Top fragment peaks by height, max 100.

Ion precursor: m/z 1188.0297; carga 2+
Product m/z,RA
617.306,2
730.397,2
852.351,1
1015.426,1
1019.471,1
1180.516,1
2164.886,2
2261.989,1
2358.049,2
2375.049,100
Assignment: LPC[Carbamidomethyl]VFIC[Carbamidomethyl]ENNLYGMGTSN[Deamidated]ER (moderate)
Observed mass: 2374.045 Da
Explained peaks:
  617.306 b5
  730.397 b6
  852.351 y8
  1015.426 y9
  1019.471 b8
  2164.886 y18
  2261.989 y19
  2375.049 prec

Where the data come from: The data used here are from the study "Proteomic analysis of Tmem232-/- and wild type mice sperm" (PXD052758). Biological source: Mus musculus. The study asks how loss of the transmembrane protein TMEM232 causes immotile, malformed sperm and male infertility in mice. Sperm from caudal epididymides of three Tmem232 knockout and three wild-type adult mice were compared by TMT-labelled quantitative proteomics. The sample: material: sperm from caudal epididymis; time: 8 weeks old; multiplexed genotypes: Tmem232 knockout and wild type. enzyme=trypsin. Instrument: timsTOF Pro. Multiply charged fragments may be listed at their singly charged m/z, since the data were charge-deconvoluted.